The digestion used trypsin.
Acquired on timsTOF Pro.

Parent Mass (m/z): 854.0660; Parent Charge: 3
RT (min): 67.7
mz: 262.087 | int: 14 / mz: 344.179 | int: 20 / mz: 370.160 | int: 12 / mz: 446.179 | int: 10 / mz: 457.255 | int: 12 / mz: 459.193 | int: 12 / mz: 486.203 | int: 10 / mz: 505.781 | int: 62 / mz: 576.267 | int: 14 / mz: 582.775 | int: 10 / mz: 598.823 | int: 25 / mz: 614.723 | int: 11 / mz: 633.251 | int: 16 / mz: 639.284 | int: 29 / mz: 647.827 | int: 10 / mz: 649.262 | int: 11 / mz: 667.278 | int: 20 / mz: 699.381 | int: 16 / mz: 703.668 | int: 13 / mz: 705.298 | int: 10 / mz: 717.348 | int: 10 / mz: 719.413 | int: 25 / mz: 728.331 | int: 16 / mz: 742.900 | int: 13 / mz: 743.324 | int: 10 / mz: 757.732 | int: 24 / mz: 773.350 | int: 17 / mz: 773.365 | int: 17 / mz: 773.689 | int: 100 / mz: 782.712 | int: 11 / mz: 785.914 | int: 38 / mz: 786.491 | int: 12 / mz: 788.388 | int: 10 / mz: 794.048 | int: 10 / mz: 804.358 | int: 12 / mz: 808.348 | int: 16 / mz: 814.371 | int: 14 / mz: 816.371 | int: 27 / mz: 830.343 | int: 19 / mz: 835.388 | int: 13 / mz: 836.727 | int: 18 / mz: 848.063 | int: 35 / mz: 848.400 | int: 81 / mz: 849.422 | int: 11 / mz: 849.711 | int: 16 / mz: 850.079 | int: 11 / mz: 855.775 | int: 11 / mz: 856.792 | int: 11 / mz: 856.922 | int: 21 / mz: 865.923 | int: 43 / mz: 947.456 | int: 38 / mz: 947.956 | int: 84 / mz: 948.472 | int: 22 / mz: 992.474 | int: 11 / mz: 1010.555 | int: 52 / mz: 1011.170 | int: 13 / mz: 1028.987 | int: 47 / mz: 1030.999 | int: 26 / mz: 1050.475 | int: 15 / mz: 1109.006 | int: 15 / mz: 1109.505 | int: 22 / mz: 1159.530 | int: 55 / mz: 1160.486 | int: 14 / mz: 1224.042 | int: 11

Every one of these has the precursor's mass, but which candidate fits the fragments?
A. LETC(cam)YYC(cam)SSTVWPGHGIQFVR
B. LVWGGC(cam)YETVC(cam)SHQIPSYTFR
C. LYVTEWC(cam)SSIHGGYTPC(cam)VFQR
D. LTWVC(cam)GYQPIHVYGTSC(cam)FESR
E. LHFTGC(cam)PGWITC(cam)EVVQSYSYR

The answer is A, LETC(cam)YYC(cam)SSTVWPGHGIQFVR. Matched fragment ions of the b and y series: 15 for A, 1 for B, 1 for C, 3 for D and 1 for E.

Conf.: 99%
Ion assignments: [(947.956, "y16++ 13C"), (848.400, "parent-NH3+++"), (505.781, "y9++"), (1159.530, "y19++"), (1010.555, "y9+"), (1028.987, "y17++"), (865.923, "y15++"), (947.456, "y16++"), (785.914, "y14++"), (848.063, "parent-H2O+++"), (639.284, "a5+"), (816.371, "y20+++"), (598.823, "y10++"), (719.413, "y6+"), (1109.505, "y18++ 13C"), (856.922, "y15-H2O++"), (344.179, "b3+"), (667.278, "b5+"), (830.343, "b6+"), (1109.006, "y18++"), (262.087, "internal TC(cam)"), (457.255, "y8++"), (649.262, "b5-H2O+"), (1224.042, "y20++"), (486.203, "b4-H2O+")]